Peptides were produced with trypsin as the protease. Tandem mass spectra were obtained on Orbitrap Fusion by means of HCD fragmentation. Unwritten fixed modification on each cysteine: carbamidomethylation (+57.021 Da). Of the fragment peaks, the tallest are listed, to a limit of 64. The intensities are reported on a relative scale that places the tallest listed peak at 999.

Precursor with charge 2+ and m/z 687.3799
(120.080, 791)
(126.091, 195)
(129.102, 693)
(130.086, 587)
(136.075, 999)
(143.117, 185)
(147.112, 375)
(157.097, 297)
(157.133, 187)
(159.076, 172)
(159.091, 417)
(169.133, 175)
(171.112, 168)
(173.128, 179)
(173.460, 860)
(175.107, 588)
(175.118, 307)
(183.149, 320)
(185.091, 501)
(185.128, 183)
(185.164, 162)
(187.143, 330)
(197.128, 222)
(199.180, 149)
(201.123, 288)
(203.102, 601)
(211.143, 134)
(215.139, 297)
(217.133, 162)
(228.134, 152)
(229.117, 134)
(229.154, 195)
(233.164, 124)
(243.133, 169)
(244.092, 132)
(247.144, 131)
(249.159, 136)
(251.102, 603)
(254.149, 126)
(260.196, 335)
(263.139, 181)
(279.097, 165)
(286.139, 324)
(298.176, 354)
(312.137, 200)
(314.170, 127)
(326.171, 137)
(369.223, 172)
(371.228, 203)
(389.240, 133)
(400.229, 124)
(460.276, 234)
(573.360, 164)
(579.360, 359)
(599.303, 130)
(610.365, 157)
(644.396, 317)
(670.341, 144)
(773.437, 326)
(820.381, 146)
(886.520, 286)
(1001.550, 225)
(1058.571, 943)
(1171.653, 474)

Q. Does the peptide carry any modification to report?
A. None to report.

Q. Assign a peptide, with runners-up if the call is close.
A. TTLGDLEALAELK, confident, 99%

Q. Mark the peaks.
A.
| m/z | ion |
|---|---|
| 129.102 | y1-H2O |
| 130.086 | y1-NH3 |
| 147.112 | y1 |
| 175.107 | a2 |
| 185.091 | b2-H2O |
| 203.102 | b2 |
| 260.196 | y2 |
| 286.139 | internal LGD |
| 298.176 | b3-H2O |
| 314.170 | internal LEA |
| 371.228 | y3-H2O |
| 389.240 | y3 |
| 460.276 | y4 |
| 573.360 | y5 |
| 644.396 | y6 |
| 773.437 | y7 |
| 886.520 | y8 |
| 1001.550 | y9 |
| 1058.571 | y10 |
| 1171.653 | y11 |